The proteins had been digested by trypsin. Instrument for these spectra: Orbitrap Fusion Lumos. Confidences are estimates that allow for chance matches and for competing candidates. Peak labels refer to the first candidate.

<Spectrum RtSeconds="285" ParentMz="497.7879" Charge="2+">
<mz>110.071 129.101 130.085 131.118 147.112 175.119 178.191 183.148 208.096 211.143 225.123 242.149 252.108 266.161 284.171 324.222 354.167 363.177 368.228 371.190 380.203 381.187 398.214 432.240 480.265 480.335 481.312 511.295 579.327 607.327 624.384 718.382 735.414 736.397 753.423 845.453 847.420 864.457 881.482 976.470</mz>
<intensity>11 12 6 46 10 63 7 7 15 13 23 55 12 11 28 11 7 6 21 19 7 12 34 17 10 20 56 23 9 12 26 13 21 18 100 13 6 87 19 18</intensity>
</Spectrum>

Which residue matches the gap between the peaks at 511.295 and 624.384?
Observed difference: 113.089. Matching residue: leucine or isoleucine (L/I). Residue mass: 113.084.

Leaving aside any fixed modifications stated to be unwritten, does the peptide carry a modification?
No reportable modification.

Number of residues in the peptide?
The peptide has 8 residues.

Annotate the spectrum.
| m/z | ion |
|---|---|
| 147.112 | y1 |
| 284.171 | y2 |
| 398.214 | y3 |
| 511.295 | y4 |
| 624.384 | y5 |
| 753.423 | y6 |
| 881.482 | y7 |
| 242.149 | b2 |
| 371.190 | b3 |
| 129.101 | y1-H2O |
| 130.085 | y1-NH3 |
| 266.161 | y2-H2O |
| 380.203 | y3-H2O |
| 381.187 | y3-NH3 |
| 735.414 | y6-H2O |
| 736.397 | y6-NH3 |
| 864.457 | y7-NH3 |
| 432.240 | y7-H2O++ |
| 225.123 | b2-NH3 |
| 354.167 | b3-NH3 |
| 252.108 | NH internal |
| 110.071 | immonium H |

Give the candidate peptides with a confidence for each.
LQELINHK
Confidence: confident

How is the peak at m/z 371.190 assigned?
The signal at m/z 371.190 corresponds to b3, namely the first 3 residues (LQE), charge 1+.

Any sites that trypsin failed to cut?
No missed sites.

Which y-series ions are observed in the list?
y1, y2, y3, y4, y5, y6 and y7.

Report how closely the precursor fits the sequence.
The calculated m/z is 497.7876, so the error is +0.5 ppm.